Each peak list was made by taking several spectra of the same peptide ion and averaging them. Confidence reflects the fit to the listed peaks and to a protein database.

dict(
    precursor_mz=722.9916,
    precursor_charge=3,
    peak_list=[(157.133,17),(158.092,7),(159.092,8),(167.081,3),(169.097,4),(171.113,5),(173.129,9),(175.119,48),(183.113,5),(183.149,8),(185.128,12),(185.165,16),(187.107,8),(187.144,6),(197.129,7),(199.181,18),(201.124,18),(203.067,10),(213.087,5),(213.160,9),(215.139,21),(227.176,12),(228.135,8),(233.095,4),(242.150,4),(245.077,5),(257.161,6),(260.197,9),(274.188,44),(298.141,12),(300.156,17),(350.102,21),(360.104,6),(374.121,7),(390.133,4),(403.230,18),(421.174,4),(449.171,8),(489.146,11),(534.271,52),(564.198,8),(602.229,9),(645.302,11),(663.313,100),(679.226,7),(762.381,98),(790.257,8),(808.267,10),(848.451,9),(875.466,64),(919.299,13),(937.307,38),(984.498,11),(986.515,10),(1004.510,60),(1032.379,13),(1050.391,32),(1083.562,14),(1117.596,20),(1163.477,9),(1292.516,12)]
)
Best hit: CDMVDDEELLELVEMEVR, 99%
Chemical formula: C89H147N21O35S3
Calculated monoisotopic mass: 2165.9531 Da
Explained intensity: 69%
Cleavages seen: 10 of 17
Identified fragments: 158.09 is y1-NH3 | 175.12 is y1 | 185.17 is LV-CO internal | 199.18 is LL-CO internal | 213.16 is LV internal | 227.18 is LL internal | 245.08 is DE internal | 257.16 is y2-NH3 | 274.19 is y2 | 360.10 is DDE internal | 374.12 is DEE internal | 390.13 is EME internal | 403.23 is y3 | 489.15 is DDEE internal | 534.27 is y4 | 645.30 is y5-H2O | 663.31 is y5 | 762.38 is y6 | 875.47 is y7 | 937.31 is b8 | 986.52 is y8-H2O | 1004.51 is y8 | 1032.38 is b9-H2O | 1050.39 is b9 | 1117.60 is y9 | 1163.48 is b10 | 1292.52 is b11

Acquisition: The sample analysed here came from Escherichia coli. Fragmented using HCD.